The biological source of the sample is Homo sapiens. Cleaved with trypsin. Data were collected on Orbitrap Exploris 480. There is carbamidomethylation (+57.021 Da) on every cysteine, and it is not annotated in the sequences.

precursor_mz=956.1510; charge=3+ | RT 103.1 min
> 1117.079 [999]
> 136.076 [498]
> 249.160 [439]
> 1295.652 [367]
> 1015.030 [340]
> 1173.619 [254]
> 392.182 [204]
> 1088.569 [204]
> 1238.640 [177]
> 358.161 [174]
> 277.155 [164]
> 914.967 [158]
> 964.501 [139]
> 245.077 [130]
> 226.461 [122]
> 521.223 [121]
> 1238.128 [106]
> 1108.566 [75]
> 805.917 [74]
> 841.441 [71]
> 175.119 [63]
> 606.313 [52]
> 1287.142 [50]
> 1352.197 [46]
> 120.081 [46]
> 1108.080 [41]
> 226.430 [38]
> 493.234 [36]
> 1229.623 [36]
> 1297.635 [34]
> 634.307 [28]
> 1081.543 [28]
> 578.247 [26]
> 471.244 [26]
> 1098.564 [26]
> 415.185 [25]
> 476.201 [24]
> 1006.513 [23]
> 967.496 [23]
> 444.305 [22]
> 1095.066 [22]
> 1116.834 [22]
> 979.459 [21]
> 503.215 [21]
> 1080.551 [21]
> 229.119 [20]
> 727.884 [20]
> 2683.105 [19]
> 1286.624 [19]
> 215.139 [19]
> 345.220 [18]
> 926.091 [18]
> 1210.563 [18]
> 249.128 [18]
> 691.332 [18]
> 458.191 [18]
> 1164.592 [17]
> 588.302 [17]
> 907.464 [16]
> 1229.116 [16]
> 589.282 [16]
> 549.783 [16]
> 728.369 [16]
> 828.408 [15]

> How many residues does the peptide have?
26 residues.

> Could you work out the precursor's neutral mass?
2865.431 Da, obtained as 3 × (m/z − 1.00728).

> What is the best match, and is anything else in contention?
YLDELGFTVFAGVLNENGPGAEELRR
Match confidence: 99%

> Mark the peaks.
- 120.081: imm. F
- 136.076: imm. Y
- 175.119: y_1
- 229.119: internal LD
- 245.077: internal DE
- 249.160: a_2
- 277.155: b_2
- 358.161: internal LDE
- 392.182: b_3
- 415.185: internal DELG
- 444.305: y_3
- 471.244: internal LDEL
- 493.234: a_4
- 503.215: b_4-18
- 521.223: b_4
- 549.783: y_10^2+
- 606.313: a_5
- 634.307: b_5
- 691.332: b_6
- 727.884: y_13^2+
- 805.917: y_15^2+
- 841.441: y_16^2+
- 914.967: y_17^2+
- 964.501: y_18^2+
- 967.496: y_9-17
- 1006.513: y_19-17^2+
- 1015.030: y_19^2+
- 1080.551: y_10-18
- 1081.543: y_10-17
- 1088.569: y_20^2+
- 1098.564: y_10
- 1108.080: y_21-18^2+
- 1108.566: y_21-17^2+
- 1117.079: y_21^2+
- 1164.592: y_22-18^2+
- 1173.619: y_22^2+
- 1210.563: y_11-17
- 1229.116: y_23-18^2+
- 1229.623: y_23-17^2+
- 1238.128: y_23^2+
- 1238.640: y_23^2+ M+1
- 1286.624: y_24-18^2+
- 1287.142: y_24-17^2+
- 1295.652: y_24^2+
- 1352.197: y_25^2+

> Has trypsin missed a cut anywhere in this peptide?
1, located after R25.

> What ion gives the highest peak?
Peak m/z 1117.079 -> y_21^2+: the last 21 residues (GFTVFAGVLNENGPGAEELRR), charge 2+.

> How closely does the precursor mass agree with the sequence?
m/z calculated: 956.1505. Resulting error: +0.5 ppm.